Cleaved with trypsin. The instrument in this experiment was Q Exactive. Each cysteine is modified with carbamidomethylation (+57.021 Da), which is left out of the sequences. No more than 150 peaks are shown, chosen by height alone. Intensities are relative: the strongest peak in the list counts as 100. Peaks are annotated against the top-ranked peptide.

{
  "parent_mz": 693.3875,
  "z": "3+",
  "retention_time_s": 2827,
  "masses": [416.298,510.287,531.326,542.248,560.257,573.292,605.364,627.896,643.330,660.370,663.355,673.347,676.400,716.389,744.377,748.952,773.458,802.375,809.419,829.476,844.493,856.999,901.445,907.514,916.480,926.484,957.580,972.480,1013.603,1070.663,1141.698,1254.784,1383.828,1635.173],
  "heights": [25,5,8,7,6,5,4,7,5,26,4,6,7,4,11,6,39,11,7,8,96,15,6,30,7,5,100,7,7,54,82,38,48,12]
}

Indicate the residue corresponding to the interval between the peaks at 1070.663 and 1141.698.
Observed difference: 71.035. Matching residue: alanine (A). Residue mass: 71.037.

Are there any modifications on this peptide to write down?
None to report.

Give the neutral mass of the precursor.
2077.141 Da. Working: subtract the proton mass 1.00728 from the m/z, then multiply by 3.

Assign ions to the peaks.
y3 +LRK 416.298; y4 +D 531.326; y5 +E 660.370; y6 +L 773.458; y7 +A 844.493; y8 +I 957.580; y9 +I 1070.663; y10 +A 1141.698; y11 +L 1254.784; y11++ 627.896; y12 +E 1383.828; y13++ +L 748.952; y15++ +DT 856.999; y16++ +T 907.514

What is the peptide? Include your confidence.
YTTDTLELAIIALEDLRK, secure

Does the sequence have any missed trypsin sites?
1; cleavage was missed after R17.

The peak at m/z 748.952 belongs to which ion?
m/z: 748.952 | Ion: y13++ | Description: the last 13 residues (LELAIIALEDLRK), charge 2+

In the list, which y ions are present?
y3, y4, y5, y6, y7, y8, y9, y10, y11, y12, y13, y15 and y16.